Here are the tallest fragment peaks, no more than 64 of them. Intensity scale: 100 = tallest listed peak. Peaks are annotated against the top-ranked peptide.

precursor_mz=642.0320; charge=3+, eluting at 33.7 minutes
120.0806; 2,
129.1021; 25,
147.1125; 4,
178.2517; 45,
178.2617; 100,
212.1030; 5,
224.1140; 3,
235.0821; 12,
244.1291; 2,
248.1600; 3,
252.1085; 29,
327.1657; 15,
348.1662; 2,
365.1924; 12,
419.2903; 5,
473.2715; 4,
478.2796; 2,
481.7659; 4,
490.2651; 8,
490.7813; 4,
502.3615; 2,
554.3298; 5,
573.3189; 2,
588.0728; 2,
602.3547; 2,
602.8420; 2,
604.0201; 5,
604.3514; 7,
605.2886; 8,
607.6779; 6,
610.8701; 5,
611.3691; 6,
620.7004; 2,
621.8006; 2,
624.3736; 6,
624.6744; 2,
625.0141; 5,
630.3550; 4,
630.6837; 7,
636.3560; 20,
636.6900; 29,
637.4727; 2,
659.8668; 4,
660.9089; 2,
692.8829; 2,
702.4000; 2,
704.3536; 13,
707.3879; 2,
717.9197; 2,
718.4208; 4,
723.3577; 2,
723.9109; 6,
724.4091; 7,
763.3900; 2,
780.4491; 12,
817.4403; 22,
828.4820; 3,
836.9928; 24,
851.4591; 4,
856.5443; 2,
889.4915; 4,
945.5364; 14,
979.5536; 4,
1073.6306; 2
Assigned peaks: 252.1085 is b2, 636.6900 is prec-NH3 3+ M+1, 129.1021 is y1-H2O, 836.9928 is y14 2+, 817.4403 is y7, 636.3560 is prec-NH3 3+, 945.5364 is y8, 704.3536 is y6, 235.0821 is b2-NH3, 780.4491 is y13 2+, 365.1924 is b3, 605.2886 is y5, 490.2651 is y4, 604.3514 is y15 3+ M+1, 724.4091 is y12 2+ M+1, 611.3691 is b10 2+ M+1, 723.9109 is y12 2+, 604.0201 is y15 3+, 610.8701 is b10 2+, 554.3298 is b9 2+, 851.4591 is b7, 473.2715 is y8 2+, 659.8668 is y11 2+, 889.4915 is b15 2+, 147.1125 is y1, 979.5536 is b8, 481.7659 is b8-NH3 2+, 224.1140 is a2, 248.1600 is y2, 828.4820 is y14-NH3 2+, 602.3547 is b10-NH3 2+, 478.2796 is b4, 348.1662 is b3-NH3, 702.4000 is b6-H2O, 717.9197 is b12 2+, 1073.6306 is y9, 602.8420 is y10 2+
Sequence: NHLLKNMKKIVDQNTK
Confidence: 0.99
Close rivals: none
Modified residues: none
Explained intensity: 57%
Precursor neutral mass: 1923.074 Da

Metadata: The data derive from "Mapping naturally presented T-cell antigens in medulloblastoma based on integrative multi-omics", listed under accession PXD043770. Source species: Homo sapiens. Experimental condition: material: brain tumor tissue; clinical group: medulloblastoma; extract: HLA class II immunoprecipitation (Tü39 and L243). Data were acquired on peptides that had not been treated with a protease. MS/MS on Orbitrap Fusion Lumos, fragmentation by HCD.